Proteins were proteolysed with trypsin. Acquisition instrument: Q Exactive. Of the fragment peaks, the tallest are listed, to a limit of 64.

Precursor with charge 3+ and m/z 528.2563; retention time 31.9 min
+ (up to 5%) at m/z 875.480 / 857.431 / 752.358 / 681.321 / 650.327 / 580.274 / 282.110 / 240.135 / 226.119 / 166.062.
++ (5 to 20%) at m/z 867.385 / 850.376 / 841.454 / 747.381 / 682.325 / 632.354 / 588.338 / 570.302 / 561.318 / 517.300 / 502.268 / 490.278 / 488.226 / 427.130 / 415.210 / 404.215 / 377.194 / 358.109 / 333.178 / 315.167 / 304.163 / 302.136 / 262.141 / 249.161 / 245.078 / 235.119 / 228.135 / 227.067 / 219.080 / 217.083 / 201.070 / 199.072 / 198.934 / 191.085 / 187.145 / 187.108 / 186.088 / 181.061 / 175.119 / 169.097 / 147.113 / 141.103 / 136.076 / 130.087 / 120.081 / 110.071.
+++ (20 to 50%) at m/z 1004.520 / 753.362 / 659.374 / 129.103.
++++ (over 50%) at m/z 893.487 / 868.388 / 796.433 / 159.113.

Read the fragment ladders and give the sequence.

Converting the precursor at m/z 528.2563 (3+) to neutral mass gives 1581.747 Da.

From the C-terminus, the y series, with water plus one proton (19.018) as its origin:
y1 147.113: +128.095 = K
y2 262.141: +115.028 = D
y3 333.178: +71.037 = A
y4 404.215: +71.037 = A
y5 517.300: +113.085 = L/I
y6 588.338: +71.038 = A
y7 659.374: +71.036 = A
y8 796.433: +137.059 = H
y9 893.487: +97.054 = P
Mass difference, last y ion to MH+: 689.27 = residues not identified by this step

Putting the steps together: <689.27>PHAALAADK. This is not a full sequence. Leu and Ile weigh the same, so both are written L.

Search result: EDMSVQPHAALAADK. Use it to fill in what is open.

- EDMSVQ: calculated 689.269, observed 689.27
Peptide mass: 1581.746 Da (calculated).

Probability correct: 0.99
Explained peaks:
ion	m/z
y9	893.487
int SV-CO	159.113
y8	796.433
y10-NH3	1004.520
y7	659.374
y1-H2O	129.103
int PH	235.119
int SV	187.108
y1	147.113
y1-NH3	130.087
y6	588.338
b2-H2O	227.067
y10-H2O^2+	502.268
Imm-H	110.071
b2	245.078
y4	404.215
int PHAALA	561.318
y3	333.178
y2	262.141
b3-H2O	358.109
int PHAAL	490.278
a2	217.083
y5	517.300
int SV-H2O	169.097
y3-H2O	315.167
int MS-H2O	201.070
int MS-CO	191.085
int PHAA	377.194
int VQ	228.135
int MS	219.080
y9-H2O	875.480
int QP	226.119